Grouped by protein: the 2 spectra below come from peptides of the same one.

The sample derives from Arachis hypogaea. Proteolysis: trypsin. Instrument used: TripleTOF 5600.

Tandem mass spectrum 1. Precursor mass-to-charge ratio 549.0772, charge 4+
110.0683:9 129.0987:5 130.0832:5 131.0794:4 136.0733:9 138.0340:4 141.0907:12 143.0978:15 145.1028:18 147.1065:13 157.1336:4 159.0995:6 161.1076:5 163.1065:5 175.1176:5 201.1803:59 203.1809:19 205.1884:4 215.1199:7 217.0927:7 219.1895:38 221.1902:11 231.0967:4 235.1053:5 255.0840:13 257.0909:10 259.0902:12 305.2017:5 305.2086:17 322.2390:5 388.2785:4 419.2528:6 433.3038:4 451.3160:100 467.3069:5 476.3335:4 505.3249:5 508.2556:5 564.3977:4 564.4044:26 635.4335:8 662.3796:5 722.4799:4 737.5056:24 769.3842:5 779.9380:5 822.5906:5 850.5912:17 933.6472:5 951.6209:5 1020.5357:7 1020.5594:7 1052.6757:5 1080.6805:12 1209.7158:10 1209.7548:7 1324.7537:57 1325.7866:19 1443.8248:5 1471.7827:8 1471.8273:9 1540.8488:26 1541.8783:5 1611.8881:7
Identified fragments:
451.32 → y1
1324.75 → b6
564.40 → y2
1540.85 → b8-H2O
737.51 → b1
850.59 → b2
259.09 → internal EE
1080.68 → b4
1209.72 → b5
1471.83 → b7
635.43 → y3
1611.89 → b9-H2O
235.11 → internal FS
822.59 → a2
779.94 → b8^2
933.65 → b3-H2O
1443.82 → a7
231.10 → internal TE
433.30 → y1-H2O
722.48 → y4
476.33 → b3^2
Putative IDs:
1. [+304.2054]-K[+304.2054]LTEEDFSALK[+304.2054] (0.99)

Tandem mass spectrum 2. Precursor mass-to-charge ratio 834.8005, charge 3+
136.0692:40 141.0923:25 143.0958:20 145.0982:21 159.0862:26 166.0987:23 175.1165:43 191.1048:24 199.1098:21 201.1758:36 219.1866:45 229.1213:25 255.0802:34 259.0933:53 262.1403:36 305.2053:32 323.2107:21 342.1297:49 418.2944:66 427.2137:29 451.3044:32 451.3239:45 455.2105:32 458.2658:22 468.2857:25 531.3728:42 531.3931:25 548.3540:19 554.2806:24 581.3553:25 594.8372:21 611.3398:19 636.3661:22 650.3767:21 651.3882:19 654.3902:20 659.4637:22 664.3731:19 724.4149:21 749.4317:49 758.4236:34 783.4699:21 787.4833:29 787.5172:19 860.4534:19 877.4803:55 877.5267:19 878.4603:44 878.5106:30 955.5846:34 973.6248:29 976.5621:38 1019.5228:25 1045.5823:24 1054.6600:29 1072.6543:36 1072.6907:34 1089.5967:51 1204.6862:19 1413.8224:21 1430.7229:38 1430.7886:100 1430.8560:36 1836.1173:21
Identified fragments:
1430.79 → y12
418.29 → b1
877.48 → y7
342.13 → internal PED
749.43 → y6
175.12 → y1
531.37 → b2
976.56 → y8
1072.65 → b7
955.58 → b6-H2O
455.21 → internal PEDL
1054.66 → b7-H2O
787.48 → b4
554.28 → internal PEDLV
860.45 → y7-NH3
1204.69 → y10
Putative IDs:
1. [+304.2054]-ILQQVSVPEDLVQVQAYLR (0.99)

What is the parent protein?
Uncharacterized protein (Ahy_B03g062802, A0A444ZVR5).

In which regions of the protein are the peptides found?
ILQQVSVPEDLVQVQAYLR (215-233), KLTEEDFSALK (1226-1236).

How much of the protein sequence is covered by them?
Sequence coverage is 2% (30 of 1479 residues).